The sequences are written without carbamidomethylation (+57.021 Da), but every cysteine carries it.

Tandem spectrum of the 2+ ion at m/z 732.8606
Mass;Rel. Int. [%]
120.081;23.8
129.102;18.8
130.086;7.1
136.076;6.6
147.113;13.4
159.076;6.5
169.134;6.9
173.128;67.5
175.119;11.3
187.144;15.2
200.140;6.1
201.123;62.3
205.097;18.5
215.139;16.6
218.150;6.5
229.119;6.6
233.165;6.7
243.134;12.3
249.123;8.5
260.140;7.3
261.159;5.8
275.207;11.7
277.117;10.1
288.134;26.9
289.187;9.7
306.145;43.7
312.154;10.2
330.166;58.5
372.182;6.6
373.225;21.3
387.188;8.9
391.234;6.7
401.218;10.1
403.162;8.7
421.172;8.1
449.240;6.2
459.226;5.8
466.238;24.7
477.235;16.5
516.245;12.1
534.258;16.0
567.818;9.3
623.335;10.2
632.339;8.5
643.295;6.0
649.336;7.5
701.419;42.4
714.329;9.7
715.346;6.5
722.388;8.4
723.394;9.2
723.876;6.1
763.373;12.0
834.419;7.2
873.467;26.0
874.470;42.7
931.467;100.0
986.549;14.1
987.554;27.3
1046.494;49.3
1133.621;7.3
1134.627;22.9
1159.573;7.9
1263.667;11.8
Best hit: FGTIDPANSCIAAK [99%]
Theoretical neutral mass: 1463.7079 Da
Precursor error: -0.8 ppm
Explained intensity: 48%
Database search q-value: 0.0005
Species: Psylliodes chrysocephalus
Measured neutral mass: 1463.707 Da
Peak assignments:
  147.113 y1
  218.150 y2
  289.187 y3
  649.336 y6
  763.373 y7
  834.419 y8
  931.467 y9
  466.238 y9++
  1046.494 y10
  1159.573 y11
  205.097 b2
  306.145 b3
  534.258 b5
  129.102 y1-H2O
  130.086 y1-NH3
  200.140 y2-H2O
  201.123 y2-NH3
  288.134 b3-H2O
  401.218 b4-H2O
  516.245 b5-H2O
  159.076 int. GT
  187.144 int. TI-CO
  215.139 int. TI
  229.119 int. ID
  387.188 int. GTID
  120.081 Imm-F
Probably co-isolated: SLEFLGDPETVKK (2+), giving y2 275.207, b3 330.166, b4 477.235, y6 701.419, y8 873.467, y9 986.549, y10 1133.621

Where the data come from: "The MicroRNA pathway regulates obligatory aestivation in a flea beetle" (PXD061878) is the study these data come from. The biological source of the sample is Psylliodes chrysocephalus. Recorded for this sample: material: whole body, adult females (pool of 4). The proteins underwent trypsin digestion. Data were collected with HCD fragmentation on Q Exactive.